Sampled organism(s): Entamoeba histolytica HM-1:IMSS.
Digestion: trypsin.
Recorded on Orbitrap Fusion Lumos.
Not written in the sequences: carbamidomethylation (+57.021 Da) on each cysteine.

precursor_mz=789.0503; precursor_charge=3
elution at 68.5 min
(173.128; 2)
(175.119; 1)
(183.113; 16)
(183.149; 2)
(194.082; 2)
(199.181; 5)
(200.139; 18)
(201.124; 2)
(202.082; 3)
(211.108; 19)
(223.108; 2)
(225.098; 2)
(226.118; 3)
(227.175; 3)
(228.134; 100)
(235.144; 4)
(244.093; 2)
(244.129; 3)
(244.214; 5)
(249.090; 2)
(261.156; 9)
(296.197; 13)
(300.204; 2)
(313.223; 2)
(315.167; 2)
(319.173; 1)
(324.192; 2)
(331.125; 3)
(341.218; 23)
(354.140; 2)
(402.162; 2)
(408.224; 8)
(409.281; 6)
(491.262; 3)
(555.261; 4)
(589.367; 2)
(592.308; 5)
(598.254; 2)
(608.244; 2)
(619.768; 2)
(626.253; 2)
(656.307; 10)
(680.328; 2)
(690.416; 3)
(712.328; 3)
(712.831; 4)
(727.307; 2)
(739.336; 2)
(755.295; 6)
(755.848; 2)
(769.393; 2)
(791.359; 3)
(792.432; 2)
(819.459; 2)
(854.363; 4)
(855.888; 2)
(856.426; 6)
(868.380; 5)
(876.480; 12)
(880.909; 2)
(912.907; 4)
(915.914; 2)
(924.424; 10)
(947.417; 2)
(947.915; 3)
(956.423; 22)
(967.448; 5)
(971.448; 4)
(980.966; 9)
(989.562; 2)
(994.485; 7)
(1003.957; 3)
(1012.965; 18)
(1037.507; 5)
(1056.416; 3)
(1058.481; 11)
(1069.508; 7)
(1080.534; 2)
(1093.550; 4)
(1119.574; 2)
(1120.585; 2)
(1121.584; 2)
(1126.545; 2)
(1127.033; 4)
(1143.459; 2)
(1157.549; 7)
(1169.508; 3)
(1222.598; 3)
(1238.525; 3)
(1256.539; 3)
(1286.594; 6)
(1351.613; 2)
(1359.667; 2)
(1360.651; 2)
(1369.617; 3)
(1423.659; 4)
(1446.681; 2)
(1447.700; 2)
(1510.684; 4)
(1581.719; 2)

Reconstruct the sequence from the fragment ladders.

The precursor sits at m/z 789.0503 with charge 3+, so the neutral mass is 2364.129 Da.

y series | from C-terminus | start H2O + H+ (19.018):
y2 261.156: +242.138 = a gap (could be E + L/I, or K + N, in either order)
y3 408.224: +147.068 = F
y4 555.261: +147.037 = M(+15.99)
y5 656.307: +101.046 = T
y6 769.393: +113.086 = L/I
y7 856.426: +87.033 = S
y8 971.448: +115.022 = D
y9 1058.481: +87.033 = S
y10 1157.549: +99.068 = V
y11 1286.594: +129.045 = E
y12 1423.659: +137.065 = H
y13 1510.684: +87.025 = S
y14 1581.719: +71.035 = A
MH+ - last y ion: 783.42 = an unresolved gap

The b ions, taken from the N-terminus, build up from a proton (1.007):
b2 228.134: +227.127 = a gap (could be A + R, or L/I + N, or Q + V, in either order)
b3 341.218: +113.084 = L/I

Given the precursor mass, the b ion at 341.218 and the y ion at 1581.719 break bonds that are 443.21 apart: an unresolved gap

Combined: [227.127 Da]L[443.21 Da]ASHEVSDSLTM(+15.99)F[242.138 Da]. These steps give only the mass of each gap. I and L are not distinguished.

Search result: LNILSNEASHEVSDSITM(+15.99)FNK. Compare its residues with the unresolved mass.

LN accounts for the 227.127 gap (calc. 227.127).
LSNE accounts for the 443.21 gap (calc. 443.202).
NK accounts for the 242.138 gap (calc. 242.138).
The whole peptide comes to 2364.127 Da, against 2364.129 measured.

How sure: confident
Ions assigned:
internal LS-CO 173.128
internal LS-H2O 183.113
internal IL-CO 199.181
a2 200.139
internal LS 201.124
internal SN 202.082
b2-NH3 211.108
internal SH 225.098
internal IL 227.175
b2 228.134
internal NE 244.093
y2-NH3 244.129
internal TM(+15.99) 249.090
y2 261.156
a3 313.223
internal LSN 315.167
b3-NH3 324.192
internal SNE 331.125
b3 341.218
internal SHE 354.140
internal SNEA 402.162
y3 408.224
y4-CH4SO 491.262
y4 555.261
y5-CH4SO 592.308
y5 656.307
y12-CH4SO++ 680.328
y12++ 712.328
y12++ isotope 712.831
y13++ 755.848
y6 769.393
y14++ 791.359
y15++ 855.888
y7 856.426
y16-CH4SO++ 880.909
y16++ 912.907
y17-CH4SO++ 924.424
y17-H2O++ 947.417
y17-NH3++ 947.915
y17++ 956.423
y8 971.448
y18-CH4SO++ 980.966
y9-CH4SO 994.485
y18-H2O++ 1003.957
y18++ 1012.965
y19-CH4SO++ 1037.507
y9 1058.481
y19++ 1069.508
y10-CH4SO 1093.550
y10 1157.549
y11-CH4SO 1222.598
y11 1286.594
y12 1423.659
y13-CH4SO 1446.681
y13 1510.684
y14 1581.719
Looks chimeric with: YVNDLHNSFSNSLGETSTLLR [z=3] - y1 175.119, y5 589.367, y6 690.416, y7 819.459, y8 876.480, y9 989.562